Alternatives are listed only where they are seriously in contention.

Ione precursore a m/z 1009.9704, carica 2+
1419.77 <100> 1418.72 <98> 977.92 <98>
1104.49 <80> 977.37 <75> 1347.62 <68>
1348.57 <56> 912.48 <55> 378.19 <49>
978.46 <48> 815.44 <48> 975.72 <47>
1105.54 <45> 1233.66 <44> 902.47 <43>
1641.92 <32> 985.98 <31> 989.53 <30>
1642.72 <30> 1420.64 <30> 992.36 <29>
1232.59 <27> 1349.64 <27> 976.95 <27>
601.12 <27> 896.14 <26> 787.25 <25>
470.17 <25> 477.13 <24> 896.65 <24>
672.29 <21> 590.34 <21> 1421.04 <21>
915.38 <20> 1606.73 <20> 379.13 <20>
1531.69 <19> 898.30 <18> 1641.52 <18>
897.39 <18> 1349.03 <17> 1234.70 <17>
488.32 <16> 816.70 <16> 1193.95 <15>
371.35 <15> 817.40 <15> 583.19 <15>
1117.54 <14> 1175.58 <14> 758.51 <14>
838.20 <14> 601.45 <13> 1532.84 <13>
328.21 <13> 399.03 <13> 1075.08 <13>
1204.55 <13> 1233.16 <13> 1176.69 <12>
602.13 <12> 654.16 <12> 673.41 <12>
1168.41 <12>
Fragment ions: y3 +AC[+57.0215]K at 378.19, y4 +V at 477.13, y5 +L at 590.34, y7 +PQ at 815.44, y8 +S at 902.47, y9 +S at 989.53, y10 +D at 1104.49, y11 +A at 1175.58, y12 +G at 1232.59, y13 +N[+0.9840] at 1347.62, y14 +A at 1418.72, y15 +I at 1531.69, b5 at 488.32, b7 +IA at 672.29, b8 +N[+0.9840] at 787.25, b10 +GA at 915.38, b12 +DS at 1117.54, b13 +S at 1204.55, b5-H2O at 470.17, b6-H2O at 583.19, b10-NH3 at 898.30, b7 M+1 at 673.41, y10 M+1 at 1105.54, y11 M+1 at 1176.69, y13 M+1 at 1348.57, y14 M+1 at 1419.77, y15 M+1 at 1532.84
Hits: {"ETDAAIAN[+0.9840]GADSSPQLVAC[+57.0215]K": 0.98}
Theoretical neutral mass: 2017.9263 Da
Error: -0.0 ppm
Share of listed intensity explained: 49%
Bonds covered: 12 of 19
Precursor neutral mass: 2017.926 Da
Order not fixed by the main ion series: E1-A5, P14-Q15, A18-K20

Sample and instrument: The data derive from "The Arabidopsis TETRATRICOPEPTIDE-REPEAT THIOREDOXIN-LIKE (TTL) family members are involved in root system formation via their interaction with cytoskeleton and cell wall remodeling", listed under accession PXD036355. The sample comes from Arabidopsis thaliana. Recorded for this sample: material: seedlings (2-week-old); extract: anti-GFP immunoprecipitate. Proteins were digested with trypsin. Mass spectrometer used: Orbitrap Fusion. Fragment tolerance: 0.5 m/z.